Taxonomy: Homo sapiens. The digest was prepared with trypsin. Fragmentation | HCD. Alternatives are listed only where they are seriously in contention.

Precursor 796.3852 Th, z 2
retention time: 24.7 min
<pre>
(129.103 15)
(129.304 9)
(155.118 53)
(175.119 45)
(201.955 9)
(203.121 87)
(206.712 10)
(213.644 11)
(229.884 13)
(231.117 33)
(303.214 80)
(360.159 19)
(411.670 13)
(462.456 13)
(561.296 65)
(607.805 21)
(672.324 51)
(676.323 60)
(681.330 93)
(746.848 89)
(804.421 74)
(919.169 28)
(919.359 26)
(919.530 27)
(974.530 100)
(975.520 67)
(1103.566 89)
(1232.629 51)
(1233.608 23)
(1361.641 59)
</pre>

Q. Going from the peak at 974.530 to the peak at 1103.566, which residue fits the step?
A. The two peaks differ by 129.036; this matches glutamate (E), residue mass 129.043.

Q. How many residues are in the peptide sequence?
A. 13 residues long.

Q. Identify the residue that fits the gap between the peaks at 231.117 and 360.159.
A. The distance between the peaks is 129.042, which fits the residue mass of glutamate (E), 129.043.

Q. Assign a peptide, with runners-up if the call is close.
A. VMEEEGLKDEEKR
Posterior probability: 0.99

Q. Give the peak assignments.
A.
y1	175.12
a2	203.12
b2	231.12
y2	303.21
b3	360.16
y4	561.30
y10-H2O(2+)	607.81
y11-H2O(2+)	672.32
y5	676.32
y11(2+)	681.33
y12(2+)	746.85
y6	804.42
y8	974.53
y9	1103.57
y10	1232.63
y11	1361.64

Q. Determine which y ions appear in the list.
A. y1, y2, y4, y5, y6, y8, y9, y10, y11 and y12.